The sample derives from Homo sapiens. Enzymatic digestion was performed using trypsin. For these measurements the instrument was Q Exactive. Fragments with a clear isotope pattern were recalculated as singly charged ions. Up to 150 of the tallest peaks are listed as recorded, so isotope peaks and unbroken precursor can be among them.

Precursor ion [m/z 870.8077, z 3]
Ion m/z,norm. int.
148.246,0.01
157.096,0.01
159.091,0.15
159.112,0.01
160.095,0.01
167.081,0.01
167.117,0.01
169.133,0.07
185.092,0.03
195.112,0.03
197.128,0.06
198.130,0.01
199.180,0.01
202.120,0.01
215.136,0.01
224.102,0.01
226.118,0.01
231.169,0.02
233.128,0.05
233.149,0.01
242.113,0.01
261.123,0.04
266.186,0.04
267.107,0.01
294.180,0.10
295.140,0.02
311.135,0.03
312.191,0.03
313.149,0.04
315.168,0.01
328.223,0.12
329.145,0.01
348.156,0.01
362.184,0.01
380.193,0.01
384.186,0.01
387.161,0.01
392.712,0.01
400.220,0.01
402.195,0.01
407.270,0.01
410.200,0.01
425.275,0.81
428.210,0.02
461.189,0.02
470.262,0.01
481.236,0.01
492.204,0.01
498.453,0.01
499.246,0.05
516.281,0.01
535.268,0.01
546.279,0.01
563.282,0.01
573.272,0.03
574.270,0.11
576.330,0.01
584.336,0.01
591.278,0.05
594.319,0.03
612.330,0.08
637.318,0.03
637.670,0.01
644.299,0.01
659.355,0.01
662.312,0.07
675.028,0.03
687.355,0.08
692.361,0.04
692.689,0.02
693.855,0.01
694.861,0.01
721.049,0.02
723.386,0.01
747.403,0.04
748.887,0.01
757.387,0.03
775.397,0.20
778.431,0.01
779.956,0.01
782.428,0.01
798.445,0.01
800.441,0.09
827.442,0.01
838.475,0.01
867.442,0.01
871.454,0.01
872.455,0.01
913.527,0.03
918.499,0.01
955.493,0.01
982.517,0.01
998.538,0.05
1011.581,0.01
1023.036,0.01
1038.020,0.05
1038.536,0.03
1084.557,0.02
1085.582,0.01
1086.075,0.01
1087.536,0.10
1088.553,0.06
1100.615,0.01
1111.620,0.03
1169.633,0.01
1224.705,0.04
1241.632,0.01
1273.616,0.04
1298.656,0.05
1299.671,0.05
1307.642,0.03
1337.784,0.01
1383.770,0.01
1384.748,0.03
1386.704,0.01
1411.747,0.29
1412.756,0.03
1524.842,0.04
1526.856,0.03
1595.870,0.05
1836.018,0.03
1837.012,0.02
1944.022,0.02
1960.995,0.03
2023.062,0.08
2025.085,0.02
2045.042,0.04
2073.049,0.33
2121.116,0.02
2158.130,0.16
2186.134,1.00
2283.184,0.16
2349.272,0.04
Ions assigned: 157.10 is int. PS-CO | 159.09 is Imm-W | 160.10 is Imm-W M+1 | 167.08 is int. PS-H2O | 167.12 is int. PP-CO | 169.13 is int. PV-CO | 185.09 is int. PS | 195.11 is int. PP | 197.13 is int. PV | 198.13 is int. PV M+1 | 224.10 is int. PSG-H2O | 231.17 is y2 | 233.13 is a2 | 242.11 is int. PSG | 261.12 is b2 | 267.11 is int. HE | 294.18 is int. PPV | 295.14 is int. PSQ-H2O | 313.15 is int. PSQ | 315.17 is int. GSVA | 328.22 is y3 | 329.15 is int. PSGS | 348.16 is b3 | 362.18 is int. HEL-H2O | 380.19 is int. HEL | 387.16 is b4-H2O | 425.28 is y4 | 428.21 is int. PSGSV | 461.19 is int. GHHE | 492.20 is b5 | 499.25 is int. PSGSVA | 563.28 is a6 | 591.28 is b6 | 644.30 is b7-H2O | 662.31 is b7 | 747.40 is a8 | 757.39 is b8-H2O | 775.40 is b8 | 872.46 is b9 | 998.54 is y9 | 1084.56 is b20-H2O²⁺ | 1087.54 is b11 | 1111.62 is y10 | 1224.71 is y11 | 1273.62 is b12 | 1337.78 is y12 | 1386.70 is b13 | 1836.02 is y16 | 1837.01 is y16 M+1 | 1944.02 is b18 | 2045.04 is a19 | 2073.05 is b19 | 2158.13 is a20 | 2186.13 is b20 | 2283.18 is b21
Likeliest peptide: YPSGSVALPSQWLLIGHHELPPVL
Chance of being right: 99%
Theoretical neutral mass: 2609.4006 Da | Precursor mass error: +0.3 ppm | Matched intensity: 68% | Cleavages seen: 17 of 23 | Source protein: Serine/threonine-protein kinase/endoribonuclease IRE2 (ERN2, Q76MJ5) | Protein positions: 346-369 | Precursor neutral mass: 2609.401 Da | Peptide ends: one end was not made by the enzyme | Residues whose order the peaks leave open: Y1-P2, G4-S5, S10-Q11, G16-H18, V23-L24